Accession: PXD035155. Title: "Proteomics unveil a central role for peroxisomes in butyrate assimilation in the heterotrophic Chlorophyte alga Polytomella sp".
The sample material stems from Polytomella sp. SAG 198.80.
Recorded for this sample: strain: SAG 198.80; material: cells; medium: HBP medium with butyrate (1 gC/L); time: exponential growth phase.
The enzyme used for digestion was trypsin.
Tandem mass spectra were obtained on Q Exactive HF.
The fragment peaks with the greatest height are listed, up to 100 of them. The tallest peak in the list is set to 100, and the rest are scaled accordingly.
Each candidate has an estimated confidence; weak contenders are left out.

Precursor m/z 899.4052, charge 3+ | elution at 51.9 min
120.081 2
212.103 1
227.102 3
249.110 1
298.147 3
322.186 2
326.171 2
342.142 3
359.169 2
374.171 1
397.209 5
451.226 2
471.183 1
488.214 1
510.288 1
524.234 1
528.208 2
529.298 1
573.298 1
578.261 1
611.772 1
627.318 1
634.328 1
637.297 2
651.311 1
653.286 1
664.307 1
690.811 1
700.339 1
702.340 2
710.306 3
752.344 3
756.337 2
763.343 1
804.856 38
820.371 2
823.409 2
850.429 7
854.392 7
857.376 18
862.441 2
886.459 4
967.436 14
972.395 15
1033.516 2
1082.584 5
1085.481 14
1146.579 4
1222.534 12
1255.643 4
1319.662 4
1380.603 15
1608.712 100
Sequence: NPFEGFAPEVPMGTHLDFGSDEFR
Certainty: high
Molecular formula: C122H170N30O38S
Calculated mass: 2695.2013 Da
Bonds covered: 16 of 23
From protein: UTP-monosaccharide-1-phosphate uridylyltransferase (PPAR00522_LOCUS19656, A0A7S0VJK7)
Neutral mass: 2695.194 Da
Stretches of unproven order: N1-P2, G5-A7, P8-E9, G13-T14, S20-D21, F23-R24
Annotation:
imm F: 120.08
b2: 212.10
int PE: 227.10
y2: 322.19
int PEV: 326.17
b3-17: 342.14
b3: 359.17
int PFE: 374.17
y3: 451.23
b4-17: 471.18
b4: 488.21
b5-17: 528.21
int PFEGF: 578.26
y10^2+: 611.77
y5: 653.29
y12^2+: 690.81
y6: 710.31
y13^2+: 756.34
b7: 763.34
y14^2+: 804.86
y15^2+: 854.39
y7: 857.38
y17^2+: 967.44
y8: 972.40
y9: 1085.48
y10: 1222.53
y12: 1380.60
y14: 1608.71
Likely interfering peptide: ALFM[Oxidation]TALM[Oxidation]TGFAIYSK, charge 2, m/z 898.95; its peaks: y3 397.21, y4 510.29, b6 651.31, y8 886.46, y10 1146.58